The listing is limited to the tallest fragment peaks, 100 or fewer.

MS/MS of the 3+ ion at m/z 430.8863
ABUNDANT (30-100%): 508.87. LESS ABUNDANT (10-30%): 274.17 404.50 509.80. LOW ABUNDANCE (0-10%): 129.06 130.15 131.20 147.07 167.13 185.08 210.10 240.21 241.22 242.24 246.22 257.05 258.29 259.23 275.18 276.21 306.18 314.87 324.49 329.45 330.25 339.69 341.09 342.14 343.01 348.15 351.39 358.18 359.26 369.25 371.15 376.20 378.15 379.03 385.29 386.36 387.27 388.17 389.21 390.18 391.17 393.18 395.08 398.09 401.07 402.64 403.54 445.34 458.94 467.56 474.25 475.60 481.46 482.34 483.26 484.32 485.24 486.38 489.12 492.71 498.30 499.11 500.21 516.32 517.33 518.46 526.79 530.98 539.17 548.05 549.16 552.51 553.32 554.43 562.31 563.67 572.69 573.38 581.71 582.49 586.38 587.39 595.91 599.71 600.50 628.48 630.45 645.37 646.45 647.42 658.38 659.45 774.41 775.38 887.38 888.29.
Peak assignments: a1 at 167.13 | y2 at 276.21 | a2 at 330.25 | b2 at 358.18 | y3-H2O at 386.36 | y3 at 404.50 | b4-H2O at 498.30 | b4 at 516.32 | y4 at 517.33 | b5 at 645.37 | y5 at 646.45 | y5 13C at 647.42 | b6 at 774.41
Candidate peptides:
* (cam)-HYASEEIKEK 0.60
* H(cam)YASEEIKEK 0.25
Same sequence; the site is what is uncertain.
Source protein: Spectrin beta chain, non-erythrocytic 1 (Sptbn1, Q62261); Location: 1982-1991

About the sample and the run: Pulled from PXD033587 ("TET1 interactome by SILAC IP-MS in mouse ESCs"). organism=Mus musculus. Conditions of this sample: material: embryonic stem cells; silac mix: empty vector IP (light) vs Tet1 FLAG IP (heavy). The proteins had been digested by trypsin. Acquisition: CID on LTQ Orbitrap Velos. The fragment scans are low resolution (about ±0.5 m/z).